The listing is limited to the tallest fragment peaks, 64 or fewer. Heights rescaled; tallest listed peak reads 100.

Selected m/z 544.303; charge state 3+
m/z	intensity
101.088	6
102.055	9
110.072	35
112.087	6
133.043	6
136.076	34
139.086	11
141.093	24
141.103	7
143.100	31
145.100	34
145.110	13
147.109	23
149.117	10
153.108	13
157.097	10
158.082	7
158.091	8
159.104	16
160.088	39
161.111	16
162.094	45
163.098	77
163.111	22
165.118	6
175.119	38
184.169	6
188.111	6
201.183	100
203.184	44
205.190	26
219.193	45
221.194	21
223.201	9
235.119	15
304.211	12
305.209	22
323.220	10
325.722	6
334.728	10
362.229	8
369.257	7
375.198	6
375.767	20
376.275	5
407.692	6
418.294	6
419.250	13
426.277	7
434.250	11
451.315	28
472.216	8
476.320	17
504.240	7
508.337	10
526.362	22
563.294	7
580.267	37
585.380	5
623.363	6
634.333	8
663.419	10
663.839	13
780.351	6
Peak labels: y1 175.119, y3 375.198, y4 504.240, y6 780.351, b1 419.250, b2++ 426.277, y1-NH3 158.091, Imm-E 102.055, Imm-R-NH3 112.087, whole tag 305.209
Possible identities:
- (itraq8)-NK(itraq8)FEEAER, probability 0.90
Mods: an iTRAQ 8-plex tag on the N-terminus and an iTRAQ 8-plex tag on K2
Matched intensity: 11%
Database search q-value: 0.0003
Protein match: Glucosidase 2 subunit beta (PRKCSH, P14314)
Protein's organism: Homo sapiens
Neutral mass: 1629.887 Da

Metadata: The sample derives from Homo sapiens. Conditions of this sample: material: uterosacral ligament connective tissue. The peptides come from proteins digested with trypsin. Recorded on Q Exactive.